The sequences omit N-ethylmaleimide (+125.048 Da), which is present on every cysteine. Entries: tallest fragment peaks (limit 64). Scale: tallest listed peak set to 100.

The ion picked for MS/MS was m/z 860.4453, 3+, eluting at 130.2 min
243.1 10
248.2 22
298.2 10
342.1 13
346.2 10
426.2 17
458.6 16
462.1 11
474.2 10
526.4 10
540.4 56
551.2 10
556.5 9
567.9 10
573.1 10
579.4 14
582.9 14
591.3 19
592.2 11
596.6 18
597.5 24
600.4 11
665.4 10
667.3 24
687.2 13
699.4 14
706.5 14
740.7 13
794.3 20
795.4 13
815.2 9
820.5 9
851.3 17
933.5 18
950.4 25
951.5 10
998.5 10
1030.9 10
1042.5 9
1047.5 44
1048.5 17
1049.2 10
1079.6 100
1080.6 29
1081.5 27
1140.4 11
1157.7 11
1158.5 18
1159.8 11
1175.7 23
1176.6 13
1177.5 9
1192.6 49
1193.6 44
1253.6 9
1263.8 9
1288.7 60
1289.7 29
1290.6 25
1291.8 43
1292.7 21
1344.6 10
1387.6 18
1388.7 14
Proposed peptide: LHAGATNEGVEIVLQCLDVMLTK
Match probability: 0.99
PTMs: only the fixed ones
Chemical formula: C112H187N29O36S2
Calculated mass: 2578.3135 Da
Explained intensity: 63%
Backbone bonds with an ion: 13 of 22
Measured neutral mass: 2578.314 Da
Residues whose order the peaks leave open: L1-T6, C16-L17, V19-L21, T22-K23
Assigned peaks: 248.2 (y2), 426.2 (b9^2+), 474.2 (y4-H2O), 540.4 (b11^2+), 551.2 (b6), 591.3 (y5), 665.4 (b7), 706.5 (y6), 794.3 (b8), 795.4 (b8 isotope), 851.3 (b9), 933.5 (b10-NH3), 950.4 (b10), 951.5 (b10 isotope), 1047.5 (y8), 1048.5 (y8 isotope), 1079.6 (b11), 1080.6 (b11 isotope), 1157.7 (y9-H2O or b21-H2O^2+), 1175.7 (y9), 1176.6 (y9 isotope), 1192.6 (b12), 1193.6 (b12 isotope), 1288.7 (y10), 1289.7 (y10 isotope), 1291.8 (b13), 1292.7 (b13 isotope), 1387.6 (y11), 1388.7 (y11 isotope)

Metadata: The study's record names Homo sapiens and Mus musculus. Experimental condition: extract: in-gel tryptic digest. For digestion, trypsin was used. The peptide ions were fragmented by HCD; the mass spectrometer was Orbitrap Fusion Lumos. Fragment masses are of low resolution, good to about 0.5 m/z.